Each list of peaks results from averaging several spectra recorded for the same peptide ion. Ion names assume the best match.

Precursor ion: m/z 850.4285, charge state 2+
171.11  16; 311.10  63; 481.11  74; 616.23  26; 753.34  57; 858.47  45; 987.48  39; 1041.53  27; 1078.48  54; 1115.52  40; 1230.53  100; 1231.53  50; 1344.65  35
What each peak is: y10++ = 616.23, y7 = 858.47, y8 = 987.48, y9 = 1115.52, y10 = 1230.53, y10 isotope = 1231.53
ID: ENILDQENELQNIK
Probability: 0.90
Mods: none
Calculated monoisotopic mass: 1698.8424 Da
Intensity explained: 48%

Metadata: organism=Zea mays. The method of fragmentation was HCD. The fragment scans are low resolution (about ±0.5 m/z).